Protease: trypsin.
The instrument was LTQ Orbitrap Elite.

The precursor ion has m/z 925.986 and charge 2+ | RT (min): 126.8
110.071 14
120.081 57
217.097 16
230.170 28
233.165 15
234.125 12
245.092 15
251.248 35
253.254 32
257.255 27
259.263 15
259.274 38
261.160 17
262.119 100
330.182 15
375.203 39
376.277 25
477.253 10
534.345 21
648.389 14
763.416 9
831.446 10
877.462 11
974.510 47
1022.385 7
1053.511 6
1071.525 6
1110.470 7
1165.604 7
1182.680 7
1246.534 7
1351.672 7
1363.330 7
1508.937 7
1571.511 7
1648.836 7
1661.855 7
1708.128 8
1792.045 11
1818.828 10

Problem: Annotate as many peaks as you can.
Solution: 376.277 (y1); 534.345 (y3); 648.389 (y4); 262.119 (b2); 375.203 (b3); 763.416 (b6); 877.462 (b7); 974.510 (b8); 245.092 (b2-NH3); 1071.525 (b9-NH3); 234.125 (a2); 233.165 (internal LF-CO); 261.160 (internal LF); 120.081 (imm F); 230.170 (whole tag)

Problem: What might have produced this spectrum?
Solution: FNLFLQNPNDNGTK(+229.16) (confidence 0.99)

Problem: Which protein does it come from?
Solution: CLIC N-terminal domain-containing protein (MGAL_10B092320A, A0A8B6C045), residues 141 to 154; number of other genes with the same peptide: 1.

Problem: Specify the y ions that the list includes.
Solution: y1, y3 and y4.